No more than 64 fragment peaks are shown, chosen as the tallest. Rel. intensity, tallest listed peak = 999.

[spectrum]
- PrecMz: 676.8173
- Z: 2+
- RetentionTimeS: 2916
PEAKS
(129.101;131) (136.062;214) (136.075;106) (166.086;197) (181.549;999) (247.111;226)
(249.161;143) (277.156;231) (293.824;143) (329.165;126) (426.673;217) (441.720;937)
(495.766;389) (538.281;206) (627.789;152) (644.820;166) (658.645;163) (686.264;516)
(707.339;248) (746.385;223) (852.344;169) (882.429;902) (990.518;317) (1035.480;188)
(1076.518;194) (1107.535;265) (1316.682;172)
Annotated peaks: 247.111 -> b2, 644.820 -> prec-CH4SO 2+, 707.339 -> y6, 1035.480 -> y9
Peptide call: VM[Oxidation]AEAQGFQEAR 90%
Chemical formula: C56H89N17O20S | Error: +0.7 ppm | Backbone bonds with an ion: 3 of 11 | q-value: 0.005 | Observed mass: 1351.620 Da

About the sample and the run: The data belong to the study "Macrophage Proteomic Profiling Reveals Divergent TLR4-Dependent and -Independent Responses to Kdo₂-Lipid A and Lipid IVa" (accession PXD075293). organism=Mus musculus. Immortalized mouse bone-marrow-derived macrophages were stimulated with hexa-acylated Kdo2-lipid A or tetra-acylated lipid IVa extracellularly, by transfection, or by Pam3CSK4 priming followed by transfection (non-canonical inflammasome stimulation), and profiled by label-free proteomics. These runs are a pilot comparing acyloxyacyl hydrolase (AOAH) knockout and wild-type macrophages under double stimulation with Kdo2-lipid A. The sample: strain: immortalized bone-marrow-derived macrophages (iBMDM); material: cells; genotype: wild type; treatment: Pam3CSK4 priming then transfected Kdo2-lipid A (double stimulation); time: 6 h priming then 24 h transfection. The peptides come from proteins digested with trypsin. For these measurements the instrument was LTQ Orbitrap Elite and fragmentation was done by HCD.